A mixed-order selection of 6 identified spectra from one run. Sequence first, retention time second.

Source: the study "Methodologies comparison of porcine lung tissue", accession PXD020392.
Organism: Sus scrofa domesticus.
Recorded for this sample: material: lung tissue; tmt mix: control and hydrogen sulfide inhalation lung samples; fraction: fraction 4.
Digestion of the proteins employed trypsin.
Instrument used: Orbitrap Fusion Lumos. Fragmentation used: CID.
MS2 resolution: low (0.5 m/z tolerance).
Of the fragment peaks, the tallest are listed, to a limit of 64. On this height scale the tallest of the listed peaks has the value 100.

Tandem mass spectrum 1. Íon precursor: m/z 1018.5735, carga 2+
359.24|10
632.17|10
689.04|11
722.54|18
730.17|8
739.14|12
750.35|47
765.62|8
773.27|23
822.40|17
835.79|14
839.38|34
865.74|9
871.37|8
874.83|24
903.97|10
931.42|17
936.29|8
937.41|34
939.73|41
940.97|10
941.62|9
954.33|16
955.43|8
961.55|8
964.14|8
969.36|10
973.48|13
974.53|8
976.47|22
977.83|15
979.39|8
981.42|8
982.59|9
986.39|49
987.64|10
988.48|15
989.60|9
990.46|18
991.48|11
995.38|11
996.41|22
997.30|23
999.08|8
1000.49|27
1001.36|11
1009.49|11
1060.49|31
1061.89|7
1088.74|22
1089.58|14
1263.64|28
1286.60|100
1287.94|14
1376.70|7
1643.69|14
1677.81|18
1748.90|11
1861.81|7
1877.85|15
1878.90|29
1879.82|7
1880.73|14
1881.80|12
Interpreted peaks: 1286.60 = y12; 750.35 = b2; 839.38 = b11++; 1060.49 = y10; 1263.64 = b7; 773.27 = y7; 976.47 = b4; 1677.81 = b11; 722.54 = a2; 822.40 = y13++; 931.42 = b13++; 1643.69 = y13; 973.48 = y9; 1748.90 = b12; 689.04 = b8++; 1009.49 = parent-H2O++; 359.24 = y3; 974.53 = y9 isotope; 1861.81 = b13; 1376.70 = b8
Sequence: [+229.1629]-YK[+229.1629]PESAELTAEAIR
ID confidence: 99%
Lower-ranked matches: none
Recorded at 47.0 min

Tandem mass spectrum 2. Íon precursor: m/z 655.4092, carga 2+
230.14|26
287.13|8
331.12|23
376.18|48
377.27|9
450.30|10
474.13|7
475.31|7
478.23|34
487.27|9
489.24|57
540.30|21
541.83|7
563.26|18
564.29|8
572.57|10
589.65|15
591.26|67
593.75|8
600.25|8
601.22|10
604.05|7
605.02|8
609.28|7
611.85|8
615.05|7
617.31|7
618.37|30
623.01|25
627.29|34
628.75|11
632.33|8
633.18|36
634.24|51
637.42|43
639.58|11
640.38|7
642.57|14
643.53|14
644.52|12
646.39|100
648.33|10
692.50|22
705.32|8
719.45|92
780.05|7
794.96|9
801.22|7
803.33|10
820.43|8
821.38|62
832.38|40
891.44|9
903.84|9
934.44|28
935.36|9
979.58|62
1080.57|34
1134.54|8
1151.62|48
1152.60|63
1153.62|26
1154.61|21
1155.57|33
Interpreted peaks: 646.39 = parent-H2O++; 719.45 = y4; 591.26 = b3; 979.58 = y6; 821.38 = b5; 489.24 = y2; 376.18 = y1; 832.38 = y5; 478.23 = b2; 618.37 = y3; 934.44 = b6; 331.12 = b1; 563.26 = a3; 450.30 = a2; 803.33 = b5-H2O; 601.22 = y3-NH3; 935.36 = b6 isotope; 377.27 = y1 isotope; 600.25 = y3-H2O
Sequence: [+229.1629]-TFITELK[+229.1629]
ID confidence: 85%
Lower-ranked matches: [+229.1629]-TFLTELK[+229.1629] (prob. 15%)
Recorded at 60.2 min

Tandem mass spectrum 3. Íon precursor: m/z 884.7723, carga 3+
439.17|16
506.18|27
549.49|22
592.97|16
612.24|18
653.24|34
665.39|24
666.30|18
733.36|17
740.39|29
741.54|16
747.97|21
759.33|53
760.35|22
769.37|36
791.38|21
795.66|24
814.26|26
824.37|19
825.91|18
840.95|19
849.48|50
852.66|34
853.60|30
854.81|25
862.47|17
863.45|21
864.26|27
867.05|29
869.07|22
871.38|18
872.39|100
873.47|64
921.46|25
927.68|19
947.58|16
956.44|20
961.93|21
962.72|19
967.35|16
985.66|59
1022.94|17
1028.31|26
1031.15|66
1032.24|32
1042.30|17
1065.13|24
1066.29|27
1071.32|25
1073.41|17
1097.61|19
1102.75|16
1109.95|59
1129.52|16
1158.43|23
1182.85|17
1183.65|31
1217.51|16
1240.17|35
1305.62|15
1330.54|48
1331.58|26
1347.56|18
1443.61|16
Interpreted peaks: 872.39 = b6; 873.47 = b6 isotope; 1109.95 = b19++; 759.33 = b5; 769.37 = y13-H2O++; 653.24 = y5; 740.39 = y6; 506.18 = y4; 814.26 = y14++; 1071.32 = y9; 1065.13 = b18-H2O++; 665.39 = b11-H2O++; 1158.43 = y10; 760.35 = b5 isotope; 791.38 = b13++; 747.97 = b12++; 1097.61 = b9; 1347.56 = b11; 825.91 = b14-H2O++; 967.35 = y8-NH3; 741.54 = y6 isotope; 947.58 = y17++; 1305.62 = y11
Sequence: [+229.1629]-ETVTVLPGASYFSSDESFAM[+15.9949]IR
ID confidence: 99%
Lower-ranked matches: none
Recorded at 79.8 min

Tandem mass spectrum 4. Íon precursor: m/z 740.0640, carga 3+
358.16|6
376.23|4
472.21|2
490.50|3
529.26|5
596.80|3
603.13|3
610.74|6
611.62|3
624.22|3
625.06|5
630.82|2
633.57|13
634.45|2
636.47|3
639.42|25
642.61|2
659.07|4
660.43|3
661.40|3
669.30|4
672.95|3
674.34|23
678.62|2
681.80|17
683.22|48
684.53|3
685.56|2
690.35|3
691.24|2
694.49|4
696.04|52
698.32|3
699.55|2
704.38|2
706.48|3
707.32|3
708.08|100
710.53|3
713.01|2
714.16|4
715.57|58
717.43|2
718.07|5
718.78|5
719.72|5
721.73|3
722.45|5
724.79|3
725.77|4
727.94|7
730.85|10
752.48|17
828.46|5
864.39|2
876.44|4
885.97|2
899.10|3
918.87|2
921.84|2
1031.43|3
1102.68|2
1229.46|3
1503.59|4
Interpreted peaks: 715.57 = y4; 696.04 = b9++; 639.42 = b8++; 752.48 = b10++; 610.74 = b7++; 1503.59 = b10; 376.23 = y1; 698.32 = y4-NH3
Sequence: [+229.1629]-WFNHENYGLIPQNK[+229.1629]
ID confidence: 99%
Lower-ranked matches: none
Recorded at 62.5 min

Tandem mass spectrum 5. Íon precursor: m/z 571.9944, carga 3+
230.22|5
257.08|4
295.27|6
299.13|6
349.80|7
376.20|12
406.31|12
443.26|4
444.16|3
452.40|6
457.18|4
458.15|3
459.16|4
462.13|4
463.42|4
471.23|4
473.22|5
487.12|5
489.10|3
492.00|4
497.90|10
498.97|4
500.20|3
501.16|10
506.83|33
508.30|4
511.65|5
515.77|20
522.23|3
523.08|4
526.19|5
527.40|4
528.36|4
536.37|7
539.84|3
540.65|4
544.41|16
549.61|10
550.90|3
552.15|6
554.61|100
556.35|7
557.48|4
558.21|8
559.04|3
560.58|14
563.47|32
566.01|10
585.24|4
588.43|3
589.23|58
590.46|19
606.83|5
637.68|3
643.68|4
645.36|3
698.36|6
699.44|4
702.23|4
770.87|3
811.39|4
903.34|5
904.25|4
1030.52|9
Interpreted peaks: 554.61 = b8-H2O++; 589.23 = y5; 506.83 = b7++; 563.47 = b8++; 406.31 = b5++; 497.90 = b7-H2O++; 452.40 = y8++; 698.36 = b4; 903.34 = y8; 811.39 = b5; 457.18 = b2; 585.24 = b3; 904.25 = y8 isotope
Sequence: [+229.1629]-INQLLNSLPSETR
ID confidence: 99%
Lower-ranked matches: none
Recorded at 70.2 min

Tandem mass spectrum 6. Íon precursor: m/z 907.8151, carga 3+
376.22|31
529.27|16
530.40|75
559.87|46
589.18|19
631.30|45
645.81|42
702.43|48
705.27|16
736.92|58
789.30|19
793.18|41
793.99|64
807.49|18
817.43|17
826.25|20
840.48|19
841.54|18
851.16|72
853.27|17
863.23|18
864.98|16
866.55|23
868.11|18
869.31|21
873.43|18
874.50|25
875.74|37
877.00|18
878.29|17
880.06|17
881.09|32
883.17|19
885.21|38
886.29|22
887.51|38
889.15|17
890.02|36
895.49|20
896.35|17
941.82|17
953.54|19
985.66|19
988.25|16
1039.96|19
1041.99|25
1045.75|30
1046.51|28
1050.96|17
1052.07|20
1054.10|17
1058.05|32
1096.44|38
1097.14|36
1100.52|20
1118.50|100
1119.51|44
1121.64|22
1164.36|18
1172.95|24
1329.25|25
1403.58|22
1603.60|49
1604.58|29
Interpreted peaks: 1118.50 = y8 or b7; 530.40 = y3; 851.16 = b13++; 736.92 = b11-H2O++; 1603.60 = b12 or y13; 702.43 = b10++; 559.87 = y8++ or b7++; 631.30 = y4; 1096.44 = b17++; 1097.14 = y18++; 376.22 = y1; 1045.75 = b16++; 874.50 = y6; 1403.58 = b10; 826.25 = b5; 1100.52 = b7-H2O or y8-H2O; 817.43 = y5; 529.27 = b2
Sequence: [+229.1629]-WLPAEYEDGLSLPFGWTPGK[+229.1629]
ID confidence: 99%
Lower-ranked matches: none
Recorded at 101.6 min